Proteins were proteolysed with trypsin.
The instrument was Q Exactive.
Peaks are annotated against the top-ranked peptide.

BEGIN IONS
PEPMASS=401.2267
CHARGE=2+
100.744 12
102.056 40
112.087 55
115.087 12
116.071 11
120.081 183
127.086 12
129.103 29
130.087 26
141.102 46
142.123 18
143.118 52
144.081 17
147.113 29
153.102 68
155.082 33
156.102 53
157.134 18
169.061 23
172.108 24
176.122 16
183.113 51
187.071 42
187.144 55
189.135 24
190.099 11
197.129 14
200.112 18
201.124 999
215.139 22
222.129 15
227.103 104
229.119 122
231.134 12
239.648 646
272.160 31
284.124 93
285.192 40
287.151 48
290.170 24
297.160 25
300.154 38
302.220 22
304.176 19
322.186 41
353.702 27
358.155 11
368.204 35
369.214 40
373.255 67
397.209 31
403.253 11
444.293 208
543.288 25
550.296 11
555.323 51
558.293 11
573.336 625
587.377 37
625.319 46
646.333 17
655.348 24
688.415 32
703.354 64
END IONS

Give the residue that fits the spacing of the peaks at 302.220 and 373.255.
Subtraction gives 71.035, which matches the residue mass of alanine (A) (71.037).

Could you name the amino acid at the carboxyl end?
Arginine (R).

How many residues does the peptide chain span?
7 residues long.

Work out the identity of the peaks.
189.135 -> y1; 302.220 -> y2; 373.255 -> y3; 444.293 -> y4; 573.336 -> y5; 229.119 -> b2; 172.108 -> y1-17; 285.192 -> y2-17; 555.323 -> y5-18; 201.124 -> a2; 102.056 -> Imm-E

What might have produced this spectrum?
DIEAALR(me) [0.90]

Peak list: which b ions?
b2.

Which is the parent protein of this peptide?
Ribokinase (rbsK, P36945), residues 257 to 263.

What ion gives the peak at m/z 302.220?
Ion: y2. m/z: 302.220. Corresponds to the last 2 residues (LR), charge 1+.

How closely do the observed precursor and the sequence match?
Calculated m/z 401.2269 implies an error of -0.5 ppm.